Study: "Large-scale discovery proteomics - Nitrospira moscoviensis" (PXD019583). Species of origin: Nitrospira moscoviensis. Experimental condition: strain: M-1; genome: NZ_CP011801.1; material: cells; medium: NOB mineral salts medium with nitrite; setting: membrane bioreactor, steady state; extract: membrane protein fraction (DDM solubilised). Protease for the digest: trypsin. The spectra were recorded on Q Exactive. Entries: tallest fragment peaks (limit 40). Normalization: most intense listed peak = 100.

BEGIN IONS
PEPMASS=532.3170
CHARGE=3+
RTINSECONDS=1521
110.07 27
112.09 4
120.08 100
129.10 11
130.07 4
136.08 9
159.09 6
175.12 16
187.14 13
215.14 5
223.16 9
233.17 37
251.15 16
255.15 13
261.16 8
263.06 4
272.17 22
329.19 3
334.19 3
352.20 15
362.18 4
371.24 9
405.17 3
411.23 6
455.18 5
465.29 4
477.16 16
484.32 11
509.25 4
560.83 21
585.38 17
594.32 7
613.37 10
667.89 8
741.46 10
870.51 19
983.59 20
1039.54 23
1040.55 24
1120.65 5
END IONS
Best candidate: FLTIHLEKELVPR, firm
Mods: none
Monoisotopic mass: 1593.9243 Da
Error: +3.1 ppm
Share of listed intensity explained: 74%
Backbone bonds with an ion: 10 of 12
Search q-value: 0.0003
Protein: Small ribosomal subunit protein bS6 (rpsF, A0A0K2G8Z5)
Position in protein: 88-100
Measured neutral mass: 1593.929 Da
Stretches of unproven order: F1-L2, T3-I4
Peaks accounted for: 110.07 = immonium H; 112.09 = immonium R-NH3; 120.08 = immonium F; 175.12 = y1; 187.14 = int. LT-CO; 215.14 = int. LT; 223.16 = int. IH-CO; 233.17 = a2; 251.15 = int. IH; 255.15 = y2-NH3; 261.16 = b2; 272.17 = y2; 334.19 = int. TIH-H2O; 352.20 = int. TIH; 371.24 = y3; 465.29 = int. LTIH; 484.32 = y4; 560.83 = y9²⁺; 613.37 = y5; 667.89 = y11²⁺; 741.46 = y6; 870.51 = y7; 983.59 = y8; 1120.65 = y9